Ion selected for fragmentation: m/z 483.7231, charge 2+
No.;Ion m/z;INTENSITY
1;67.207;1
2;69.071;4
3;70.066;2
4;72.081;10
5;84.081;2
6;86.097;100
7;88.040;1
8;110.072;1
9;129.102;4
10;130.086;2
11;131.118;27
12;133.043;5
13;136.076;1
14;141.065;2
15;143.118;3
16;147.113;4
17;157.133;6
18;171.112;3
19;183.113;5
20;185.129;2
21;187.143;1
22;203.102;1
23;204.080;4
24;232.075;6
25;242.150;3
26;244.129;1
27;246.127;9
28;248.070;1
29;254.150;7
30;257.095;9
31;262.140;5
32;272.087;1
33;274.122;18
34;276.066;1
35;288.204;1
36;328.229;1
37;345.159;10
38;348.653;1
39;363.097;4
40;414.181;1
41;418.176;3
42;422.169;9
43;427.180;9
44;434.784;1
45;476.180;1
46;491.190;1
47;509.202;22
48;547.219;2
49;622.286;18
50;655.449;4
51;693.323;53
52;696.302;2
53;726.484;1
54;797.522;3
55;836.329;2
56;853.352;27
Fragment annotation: {"Imm-K-NH3": 84.081, "Imm-L/I": 86.097, "Imm-D": 88.040, "y(1)-H2O": 129.102, "y(1)-NH3": 130.086, "Imm-C(cam)": 133.043, "y(1)": 147.113, "internal-AL-CO": 157.133, "internal-AL": 185.129, "internal-C(cam)A-CO": 204.080, "internal-C(cam)A": 232.075, "y(2)-H2O": 244.129, "a(2)": 246.127, "internal-SC(cam)": 248.070, "y(2)": 262.140, "b(2)": 274.122, "internal-C(cam)D": 276.066, "b(3)": 345.159, "internal-SC(cam)D": 363.097, "y(7)-H2O^2+": 418.176, "y(3)": 422.169, "y(7)^2+": 427.180, "internal-LSC(cam)D": 476.180, "y(4)-H2O": 491.190, "y(4)": 509.202, "y(5)": 622.286, "y(6)": 693.323, "y(7)-NH3": 836.329, "y(7)": 853.352}
Sequence: IC(cam)ALSC(cam)DK
Confidence: near certain, 99%
Other candidates: none
PTMs: carbamidomethylation on C2 and carbamidomethylation on C6
Formula: C38H67N11O14S2
Calculated mass: 965.4310 Da
Intensity explained: 77%
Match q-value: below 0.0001
Neutral mass: 965.432 Da
Residues whose order the peaks leave open: none

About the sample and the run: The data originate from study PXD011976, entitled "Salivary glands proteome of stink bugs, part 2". Derived from Nezara viridula. The sample: material: salivary glands; sex and stage: mature female; extract: soluble protein extract, trypsin digest. Cleavage enzyme: trypsin. Instrument of acquisition: Q Exactive Plus.